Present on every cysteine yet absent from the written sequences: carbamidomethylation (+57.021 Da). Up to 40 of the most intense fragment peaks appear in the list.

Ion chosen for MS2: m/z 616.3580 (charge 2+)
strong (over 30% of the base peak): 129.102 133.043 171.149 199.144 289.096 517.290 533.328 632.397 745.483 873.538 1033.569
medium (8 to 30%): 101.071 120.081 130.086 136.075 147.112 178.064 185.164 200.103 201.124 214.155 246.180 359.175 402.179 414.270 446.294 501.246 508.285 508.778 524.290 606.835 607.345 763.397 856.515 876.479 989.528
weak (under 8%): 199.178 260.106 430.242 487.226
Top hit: VVCQIVSSLVK, very high
Molecular formula: C54H98N14O16S; Calculated mass: 1230.7006 Da; Matched intensity: 81%; Protein match: Large ribosomal subunit protein bL21 (rplU, A0A139LBU6); Protein positions: 60-70; Taxon: Bacteroides intestinalis; Measured neutral mass: 1230.701 Da; Stretches of unproven order: S8-L9
Matched peaks:
| m/z | ion |
|---|---|
| 147.112 | y1 |
| 246.180 | y2 |
| 446.294 | y4 |
| 533.328 | y5 |
| 632.397 | y6 |
| 745.483 | y7 |
| 873.538 | y8 |
| 1033.569 | y9 |
| 517.290 | y9++ |
| 199.144 | b2 |
| 359.175 | b3 |
| 129.102 | y1-H2O |
| 130.086 | y1-NH3 |
| 856.515 | y8-NH3 |
| 508.285 | y9-H2O++ |
| 508.778 | y9-NH3++ |
| 171.149 | a2 |
| 201.124 | SL internal |
| 260.106 | VC internal |
| 289.096 | CQ internal |
| 402.179 | CQI internal |
| 501.246 | VCQI internal |
| 101.071 | immonium Q |
| 133.043 | immonium C(cam) |

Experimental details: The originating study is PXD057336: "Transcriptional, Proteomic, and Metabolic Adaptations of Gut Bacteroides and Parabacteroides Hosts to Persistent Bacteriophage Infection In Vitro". The protease here was trypsin. Instrument: Orbitrap Exploris 480, HCD.